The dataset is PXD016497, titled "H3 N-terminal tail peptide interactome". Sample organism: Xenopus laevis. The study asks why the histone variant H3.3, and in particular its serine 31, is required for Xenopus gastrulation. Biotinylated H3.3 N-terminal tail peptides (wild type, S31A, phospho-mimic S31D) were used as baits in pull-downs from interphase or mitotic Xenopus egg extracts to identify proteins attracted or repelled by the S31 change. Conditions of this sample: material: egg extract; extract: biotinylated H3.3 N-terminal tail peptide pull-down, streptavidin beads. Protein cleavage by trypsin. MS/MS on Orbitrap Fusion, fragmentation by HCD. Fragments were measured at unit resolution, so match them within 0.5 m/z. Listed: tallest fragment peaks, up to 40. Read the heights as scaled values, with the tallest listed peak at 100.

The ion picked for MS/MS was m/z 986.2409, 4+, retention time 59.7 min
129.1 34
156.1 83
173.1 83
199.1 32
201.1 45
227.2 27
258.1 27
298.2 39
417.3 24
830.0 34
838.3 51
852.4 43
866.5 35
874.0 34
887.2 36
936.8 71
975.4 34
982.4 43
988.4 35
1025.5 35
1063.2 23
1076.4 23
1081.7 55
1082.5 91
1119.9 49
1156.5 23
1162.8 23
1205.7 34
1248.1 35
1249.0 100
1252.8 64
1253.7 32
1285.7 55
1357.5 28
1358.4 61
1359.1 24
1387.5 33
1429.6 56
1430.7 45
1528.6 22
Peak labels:
- 156.1: y1
- 887.2: y8
- 1387.5: y12
- 1252.8: y22^2
- 1357.5: y24^2
- 1248.1: y33^3
- 1285.7: y34^3
- 201.1: b2
- 1528.6: b27^2
- 173.1: a2
- 1081.7: y29^3 or b20-H2O^2
Proposed sequence: SIEEQLGTEIKPIPSSIDKNLYVAEYHSESGENKH (0.90)
PTMs: none | Molecular formula: C172H269N45O61 | Mass error: +0.4 ppm | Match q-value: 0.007 | Protein match: RNA helicase (ddx6.S, A0A310UBP8) | Residues: 447-481 | Precursor neutral mass: 3940.934 Da | Residues the ladder does not order: E3-K11, P12-I13, P14-V23, A24-H27, S28-K34